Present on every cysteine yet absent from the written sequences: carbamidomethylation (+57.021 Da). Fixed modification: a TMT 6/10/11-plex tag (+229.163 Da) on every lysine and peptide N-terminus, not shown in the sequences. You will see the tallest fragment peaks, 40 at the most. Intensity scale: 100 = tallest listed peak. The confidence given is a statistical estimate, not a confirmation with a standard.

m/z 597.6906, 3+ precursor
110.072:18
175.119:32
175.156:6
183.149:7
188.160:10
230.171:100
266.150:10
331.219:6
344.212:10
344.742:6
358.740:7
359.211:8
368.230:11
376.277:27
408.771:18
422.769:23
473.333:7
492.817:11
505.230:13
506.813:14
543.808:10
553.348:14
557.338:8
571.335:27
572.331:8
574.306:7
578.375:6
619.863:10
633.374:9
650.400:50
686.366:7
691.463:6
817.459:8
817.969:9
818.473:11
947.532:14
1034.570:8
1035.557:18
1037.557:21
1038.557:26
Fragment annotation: 175.119 [y1], 230.171 [intact tag], 266.150 [internal-PPA], 331.219 [a1], 358.740 [b2++], 359.211 [b1], 368.230 [y3-NH3], 422.769 [b3++], 506.813 [b5++], 553.348 [y5], 571.335 [b6++], 619.863 [b7++], 633.374 [y6-NH3], 650.400 [y6], 947.532 [y9]
Call: EKQPAEPPAPLR
Confidence: firm, 99%
Alternative assignments: -
Calculated monoisotopic mass: 1790.0456 Da
Mass error: +2.4 ppm
Share of listed intensity explained: 54%
Backbone bonds with an ion: 7 of 11
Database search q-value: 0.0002
Protein: Tensin-1 (TNS1, Q9HBL0)
Precursor neutral mass: 1790.050 Da

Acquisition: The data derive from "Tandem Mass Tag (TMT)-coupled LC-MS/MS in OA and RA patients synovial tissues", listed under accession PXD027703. This one is from Homo sapiens. The sample: run type: fraction series; material: synovial tissue; mixed groups: rheumatoid arthritis pools and osteoarthritis pools; extract: high pH reversed-phase peptide fraction. Proteins were proteolysed with trypsin. Note that the data were acquired on Q Exactive with HCD fragmentation.